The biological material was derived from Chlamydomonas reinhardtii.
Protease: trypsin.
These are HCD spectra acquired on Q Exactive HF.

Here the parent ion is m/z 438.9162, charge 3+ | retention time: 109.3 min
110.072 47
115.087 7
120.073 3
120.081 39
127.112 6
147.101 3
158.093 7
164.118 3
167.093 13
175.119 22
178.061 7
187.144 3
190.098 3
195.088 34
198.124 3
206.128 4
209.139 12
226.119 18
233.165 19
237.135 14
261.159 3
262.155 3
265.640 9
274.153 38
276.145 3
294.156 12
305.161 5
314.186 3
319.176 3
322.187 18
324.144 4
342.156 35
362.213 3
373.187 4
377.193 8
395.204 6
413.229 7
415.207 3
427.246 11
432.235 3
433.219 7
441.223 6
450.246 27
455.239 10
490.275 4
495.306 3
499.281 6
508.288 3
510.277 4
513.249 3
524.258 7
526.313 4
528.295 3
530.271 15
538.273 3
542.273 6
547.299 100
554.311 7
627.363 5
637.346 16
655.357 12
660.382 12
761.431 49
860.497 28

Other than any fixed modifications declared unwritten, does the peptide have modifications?
No reportable modification.

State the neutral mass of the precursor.
1313.727 Da, the result of (m/z minus 1.00728) times 3.

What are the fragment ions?
110.072 Imm-H | 120.081 Imm-F | 158.093 y1-NH3 | 167.093 internal-GH-CO | 175.119 y1 | 195.088 internal-GH | 198.124 internal-PQ-CO | 209.139 internal-HV-CO | 226.119 internal-PQ | 233.165 a2 | 237.135 internal-HV | 261.159 b2 | 265.640 y4-NH3++ | 274.153 y4++ | 294.156 internal-GHV | 305.161 y2-NH3 | 319.176 b6-H2O++ | 322.187 y2 | 342.156 internal-FGH | 373.187 internal-PQF | 395.204 internal-GHVT | 427.246 a4 | 432.235 y3-H2O | 433.219 y3-NH3 | 441.223 internal-FGHV | 450.246 y3 | 455.239 b4 | 490.275 y8-H2O++ | 499.281 y8++ | 526.313 a5 | 530.271 y4-NH3 | 547.299 y4 | 554.311 b5 | 627.363 a6 | 637.346 b6-H2O | 655.357 b6 | 660.382 y5 | 761.431 y6 | 860.497 y7

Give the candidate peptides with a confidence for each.
LFGHVTLPQFR
Match probability: 99%

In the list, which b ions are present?
b2, b4, b5 and b6.

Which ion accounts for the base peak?
The signal at m/z 547.299 is annotated y4: the last 4 residues (PQFR), charge 1+.